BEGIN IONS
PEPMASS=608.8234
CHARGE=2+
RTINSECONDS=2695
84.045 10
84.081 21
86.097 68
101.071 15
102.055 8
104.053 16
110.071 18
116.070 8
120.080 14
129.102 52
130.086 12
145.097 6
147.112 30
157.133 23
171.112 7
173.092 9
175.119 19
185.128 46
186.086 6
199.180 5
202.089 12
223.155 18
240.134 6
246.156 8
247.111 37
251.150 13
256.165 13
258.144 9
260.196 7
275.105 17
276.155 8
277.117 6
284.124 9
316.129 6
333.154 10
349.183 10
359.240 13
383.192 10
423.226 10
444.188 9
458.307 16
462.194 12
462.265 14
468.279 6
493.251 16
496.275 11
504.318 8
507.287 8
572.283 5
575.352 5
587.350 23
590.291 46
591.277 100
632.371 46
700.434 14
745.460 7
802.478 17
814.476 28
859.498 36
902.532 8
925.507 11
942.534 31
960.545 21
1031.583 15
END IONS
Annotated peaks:
175.12,y1
246.16,y2
359.24,y3
458.31,y4
587.35,y5
700.43,y6
814.48,y7
942.53,y8
275.11,b2
925.51,y8-NH3
247.11,a2
84.05,immonium E-H2O
86.10,immonium L/I
101.07,immonium Q
102.06,immonium E
104.05,immonium M
Sequences that fit:
- ME(me)QNLEVLAR [strong]
Calculated monoisotopic mass: 1215.6282 Da; Precursor error: +3.4 ppm; Intensity explained: 30%; Cleavages seen: 8 of 9; Measured neutral mass: 1215.632 Da

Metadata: In terms of species, the sample is from Maribacter sp. MAR_2009_72. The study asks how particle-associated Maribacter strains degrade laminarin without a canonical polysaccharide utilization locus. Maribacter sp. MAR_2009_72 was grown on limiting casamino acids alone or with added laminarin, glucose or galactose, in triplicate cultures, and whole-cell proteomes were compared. Protease for the digest: trypsin. Peptides were fragmented with HCD and the spectra were recorded on Q Exactive HF.